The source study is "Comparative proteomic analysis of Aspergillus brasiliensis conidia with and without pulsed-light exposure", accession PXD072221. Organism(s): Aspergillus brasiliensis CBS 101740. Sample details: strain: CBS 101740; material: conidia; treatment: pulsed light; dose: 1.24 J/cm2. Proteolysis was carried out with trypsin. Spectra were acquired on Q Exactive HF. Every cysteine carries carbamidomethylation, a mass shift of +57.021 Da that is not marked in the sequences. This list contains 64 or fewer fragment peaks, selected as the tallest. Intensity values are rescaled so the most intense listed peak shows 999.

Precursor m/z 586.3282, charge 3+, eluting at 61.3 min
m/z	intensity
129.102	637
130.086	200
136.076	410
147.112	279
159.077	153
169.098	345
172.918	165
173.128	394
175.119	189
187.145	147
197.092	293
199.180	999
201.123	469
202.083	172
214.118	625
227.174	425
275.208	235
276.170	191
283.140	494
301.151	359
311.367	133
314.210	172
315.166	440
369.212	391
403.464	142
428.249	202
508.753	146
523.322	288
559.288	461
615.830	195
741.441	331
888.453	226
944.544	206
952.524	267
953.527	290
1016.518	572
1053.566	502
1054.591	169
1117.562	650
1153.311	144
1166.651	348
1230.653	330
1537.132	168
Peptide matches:
1. VNSLIITGAM(+15.99)AFTFKK	0.99
Elemental formula: C81H133N19O22S; Calculated monoisotopic mass: 1755.9593 Da; Precursor error: +2.0 ppm; Matched intensity: 59%; Bond coverage: 9 of 15; Protein: Phosphoglycerate kinase (ASPBRDRAFT_121608, A0A1L9UQT3); Location: 231-246; Species: Aspergillus brasiliensis; Neutral mass: 1755.963 Da
Peak labels: 129.102 = y1-H2O | 130.086 = y1-NH3 | 147.112 = y1 | 197.092 = b2-NH3 | 214.118 = b2 | 275.208 = y2 | 283.140 = b3-H2O | 301.151 = b3 | 315.166 = int NSL | 428.249 = int NSLI | 523.322 = y4 | 559.288 = y10(2+) | 615.830 = y11(2+) | 741.441 = b7 | 888.453 = y7 | 952.524 = y9-CH4SO | 953.527 = y9-CH4SO iso1 | 1016.518 = y9 | 1053.566 = y10-CH4SO | 1117.562 = y10 | 1166.651 = y11-CH4SO | 1230.653 = y11